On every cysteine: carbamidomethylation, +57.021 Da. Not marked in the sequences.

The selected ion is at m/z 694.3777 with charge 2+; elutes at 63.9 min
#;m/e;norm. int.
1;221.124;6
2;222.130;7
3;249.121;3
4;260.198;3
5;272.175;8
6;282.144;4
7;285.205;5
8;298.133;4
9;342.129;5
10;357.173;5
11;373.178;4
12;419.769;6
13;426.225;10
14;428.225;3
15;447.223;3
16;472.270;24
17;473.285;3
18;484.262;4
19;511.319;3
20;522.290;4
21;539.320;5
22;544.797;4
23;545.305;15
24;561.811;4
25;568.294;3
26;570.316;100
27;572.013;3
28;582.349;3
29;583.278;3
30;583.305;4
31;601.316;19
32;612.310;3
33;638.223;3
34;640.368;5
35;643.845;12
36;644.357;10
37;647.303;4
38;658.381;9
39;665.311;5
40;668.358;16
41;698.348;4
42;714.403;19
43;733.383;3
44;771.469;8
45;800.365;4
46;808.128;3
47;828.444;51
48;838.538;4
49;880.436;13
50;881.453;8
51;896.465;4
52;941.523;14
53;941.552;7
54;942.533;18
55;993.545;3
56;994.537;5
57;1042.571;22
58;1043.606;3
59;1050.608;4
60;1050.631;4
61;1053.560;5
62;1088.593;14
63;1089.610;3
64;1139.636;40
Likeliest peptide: TFPTINIEPDIK [very high, 99%]
Mods: none
Error: +1.0 ppm
Intensity explained: 58%
Bond coverage: 9 of 11
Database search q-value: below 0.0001
Source protein: Glutathione peroxidase 2 (GPX2, P18283)
Position in protein: 172-183
Species: Homo sapiens
Residues the ladder does not order: P9-D10, I11-K12
Explained peaks: 570.316 -> y10++ | 828.444 -> y7+ | 1139.636 -> y10+ | 472.270 -> y4+ | 1042.571 -> y9+ | 601.316 -> y5+ | 714.403 -> y6+ | 668.358 -> int(PTINIE) | 941.523 -> y8+ | 643.845 -> y11++ | 221.124 -> a2+ | 357.173 -> int(NIE) | 539.320 -> int(PTINI) | 342.129 -> int(EPD) | 583.305 -> y5-H2O+ | 561.811 -> y10-NH3++ | 447.223 -> b4+ | 249.121 -> b2+ | 260.198 -> y2+

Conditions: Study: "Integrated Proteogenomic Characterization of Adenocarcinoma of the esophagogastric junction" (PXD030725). The sample comes from Homo sapiens. The sample: material: esophagogastric junction tissue. For digestion, trypsin was used. Data acquired on autoflex.